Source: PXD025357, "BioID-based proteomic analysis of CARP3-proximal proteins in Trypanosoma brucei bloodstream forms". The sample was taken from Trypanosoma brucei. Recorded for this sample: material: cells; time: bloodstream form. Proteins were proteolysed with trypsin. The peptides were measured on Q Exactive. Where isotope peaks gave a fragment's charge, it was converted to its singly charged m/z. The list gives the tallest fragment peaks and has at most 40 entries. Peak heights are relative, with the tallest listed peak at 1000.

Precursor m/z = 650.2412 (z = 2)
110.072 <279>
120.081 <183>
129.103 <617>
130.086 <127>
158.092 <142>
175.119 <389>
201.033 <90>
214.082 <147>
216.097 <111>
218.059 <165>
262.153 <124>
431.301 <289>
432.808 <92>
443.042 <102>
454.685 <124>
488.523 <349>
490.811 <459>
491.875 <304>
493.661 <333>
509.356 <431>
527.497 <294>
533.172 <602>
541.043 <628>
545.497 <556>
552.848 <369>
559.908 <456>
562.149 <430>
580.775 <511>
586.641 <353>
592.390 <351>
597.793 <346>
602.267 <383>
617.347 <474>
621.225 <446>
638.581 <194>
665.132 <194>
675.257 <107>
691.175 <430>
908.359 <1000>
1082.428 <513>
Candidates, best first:
1. GC[+57.0215]SSPSC[+57.0215]EMER (prob. 90%)
Theoretical neutral mass: 1298.4690 Da
Bond coverage: 3 of 10
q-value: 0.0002
What each peak is: 158.09 (y1-17), 175.12 (y1), 218.06 (b2), 454.69 (y7^2+), 908.36 (y7), 1082.43 (y9)